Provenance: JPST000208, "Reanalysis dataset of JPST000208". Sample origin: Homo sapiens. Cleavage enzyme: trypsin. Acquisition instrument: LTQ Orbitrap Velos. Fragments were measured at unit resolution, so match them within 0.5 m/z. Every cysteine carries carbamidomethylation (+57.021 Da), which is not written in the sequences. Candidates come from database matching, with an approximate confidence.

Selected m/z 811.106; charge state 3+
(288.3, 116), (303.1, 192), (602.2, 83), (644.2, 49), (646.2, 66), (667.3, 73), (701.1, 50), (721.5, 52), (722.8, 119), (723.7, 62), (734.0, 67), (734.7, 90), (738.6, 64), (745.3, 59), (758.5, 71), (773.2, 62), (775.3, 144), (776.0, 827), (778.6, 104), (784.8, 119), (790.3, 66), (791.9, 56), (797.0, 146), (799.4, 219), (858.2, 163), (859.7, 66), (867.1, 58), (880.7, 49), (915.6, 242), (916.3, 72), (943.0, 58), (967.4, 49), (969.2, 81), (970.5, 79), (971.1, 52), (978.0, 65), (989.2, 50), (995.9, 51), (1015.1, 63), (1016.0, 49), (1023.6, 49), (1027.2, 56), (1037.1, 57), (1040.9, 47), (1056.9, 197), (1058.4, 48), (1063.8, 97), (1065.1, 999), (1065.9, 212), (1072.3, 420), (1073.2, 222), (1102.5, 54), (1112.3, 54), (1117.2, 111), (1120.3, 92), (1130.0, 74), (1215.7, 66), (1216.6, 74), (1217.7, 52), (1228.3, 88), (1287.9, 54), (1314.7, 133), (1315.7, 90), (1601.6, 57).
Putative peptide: TERGSDVIIMLVGNKTDLADKR
Probability correct: 0.90
Formula: C102H179N31O35S
Bond coverage: 7 of 21
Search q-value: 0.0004
Fragment matches: 303.1 is y2, 602.2 is y5, 646.2 is b6, 745.3 is b7, 858.2 is b16++ or b8, 915.6 is b17++, 1065.1 is b20++, 1102.5 is b10, 1120.3 is b21-H2O++, 1216.6 is y11, 1217.7 is y11 13C, 1314.7 is b12, 1315.7 is b12 13C